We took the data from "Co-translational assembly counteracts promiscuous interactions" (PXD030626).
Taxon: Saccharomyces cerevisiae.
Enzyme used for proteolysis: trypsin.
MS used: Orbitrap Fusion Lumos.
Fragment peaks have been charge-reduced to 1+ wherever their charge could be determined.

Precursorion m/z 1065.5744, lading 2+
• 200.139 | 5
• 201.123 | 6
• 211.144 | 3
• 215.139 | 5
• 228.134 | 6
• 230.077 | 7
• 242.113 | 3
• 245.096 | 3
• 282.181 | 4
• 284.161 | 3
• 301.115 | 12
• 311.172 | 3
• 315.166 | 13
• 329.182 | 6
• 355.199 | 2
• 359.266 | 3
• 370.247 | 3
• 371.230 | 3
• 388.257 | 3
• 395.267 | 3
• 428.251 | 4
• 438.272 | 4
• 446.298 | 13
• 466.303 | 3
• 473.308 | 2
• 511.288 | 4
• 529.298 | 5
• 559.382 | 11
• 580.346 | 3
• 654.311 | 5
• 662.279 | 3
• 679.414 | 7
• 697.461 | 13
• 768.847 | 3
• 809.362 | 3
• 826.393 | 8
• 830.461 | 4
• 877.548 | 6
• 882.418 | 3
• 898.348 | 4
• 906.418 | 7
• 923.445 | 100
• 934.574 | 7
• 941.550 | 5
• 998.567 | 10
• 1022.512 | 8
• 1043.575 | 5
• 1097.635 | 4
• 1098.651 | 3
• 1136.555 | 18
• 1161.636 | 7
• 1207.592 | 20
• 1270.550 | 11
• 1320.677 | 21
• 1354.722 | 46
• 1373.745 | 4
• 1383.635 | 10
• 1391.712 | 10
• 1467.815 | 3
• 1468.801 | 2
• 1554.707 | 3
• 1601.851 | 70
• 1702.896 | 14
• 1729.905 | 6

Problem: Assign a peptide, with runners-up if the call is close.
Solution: TVNITPLALANVPPPMYYR
Estimated probability: 0.99

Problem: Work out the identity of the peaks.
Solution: 923.445 y7 | 1601.851 y14 | 1320.677 y11 | 1207.592 y10 | 1136.555 y9 | 1702.896 y15 | 315.166 b3 | 1391.712 y12 | 1022.512 y8 | 826.393 y6 | 906.418 y7-NH3 | 329.182 int. NIT | 201.123 b2 | 228.134 int. NI | 200.139 int. NI-CO | 529.298 b5 | 215.139 int. IT | 428.251 b4 | 282.181 int. PLA | 511.288 b5-H2O | 580.346 int. PLALAN | 395.267 int. PLAL | 809.362 y6-NH3 | 466.303 int. PLALA | 311.172 int. NVP | 211.144 int. PL

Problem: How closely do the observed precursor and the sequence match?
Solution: The calculated m/z equals 1065.5744; accordingly, the error equals 0.0 ppm.

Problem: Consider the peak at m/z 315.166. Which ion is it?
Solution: Peak at m/z 315.166, assigned b3: the first 3 residues (TVN), charge 1+.

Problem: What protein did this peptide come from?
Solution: Elongator complex protein 1 (IKI3, Q06706), residues 449 to 467.

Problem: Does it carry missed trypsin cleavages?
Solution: Zero.